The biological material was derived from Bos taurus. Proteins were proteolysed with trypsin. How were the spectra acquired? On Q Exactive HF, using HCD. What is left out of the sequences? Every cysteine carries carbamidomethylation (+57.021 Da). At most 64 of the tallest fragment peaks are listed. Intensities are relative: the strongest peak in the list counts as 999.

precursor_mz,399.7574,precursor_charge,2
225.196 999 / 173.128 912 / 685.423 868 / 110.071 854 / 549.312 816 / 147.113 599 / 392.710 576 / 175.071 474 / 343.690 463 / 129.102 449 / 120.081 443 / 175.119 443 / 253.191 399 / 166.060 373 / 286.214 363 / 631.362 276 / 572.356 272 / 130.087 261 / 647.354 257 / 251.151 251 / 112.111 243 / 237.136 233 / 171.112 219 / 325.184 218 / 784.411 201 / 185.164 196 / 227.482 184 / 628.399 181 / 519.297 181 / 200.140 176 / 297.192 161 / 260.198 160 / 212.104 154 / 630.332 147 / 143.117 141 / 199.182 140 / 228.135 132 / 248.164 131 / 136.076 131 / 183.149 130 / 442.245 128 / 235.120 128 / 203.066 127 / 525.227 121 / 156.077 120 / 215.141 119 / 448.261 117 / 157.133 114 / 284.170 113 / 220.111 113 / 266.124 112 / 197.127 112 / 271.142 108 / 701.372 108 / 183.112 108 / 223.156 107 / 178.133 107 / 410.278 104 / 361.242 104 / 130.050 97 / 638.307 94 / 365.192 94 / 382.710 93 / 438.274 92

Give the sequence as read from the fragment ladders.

Precursor (2+) at m/z 399.7574: neutral mass 797.500 Da.

Reading from the C-terminal end, the y series starts at water plus a proton (19.018):
y1 147.113: +128.095 = K
y2 248.164: +101.051 = T
y3 361.242: +113.078 = L/I
y(n) 628.399: +267.157 = an unresolved gap
y(n) 685.423: +57.024 = G
MH+ - last y ion: 113.08 = L/I

For the b series, read from the N-terminus and start from a proton (1.007):
b2 171.112: +170.105 = a gap that could be A + V, or G + L/I
b3 228.135: +57.023 = G
b4 325.184: +97.049 = P
b5 438.274: +113.090 = L/I
Subtract the last b ion from the whole peptide (MH+, less water): 342.22 = an unresolved gap

The matching peptide is IGGPLLTK; 797.501 Da is its calculated mass. Note that the steps do not separate L from I.

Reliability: 0.99
Assignments:
- y1-H2O, 129.102
- y1-NH3, 130.087
- a2, 143.117
- y1, 147.113
- b2, 171.112
- a3, 200.140
- b3, 228.135
- y2, 248.164
- a4, 297.192
- b4, 325.184
- y3, 361.242
- a5, 410.278
- b5, 438.274
- y6, 628.399
- y7, 685.423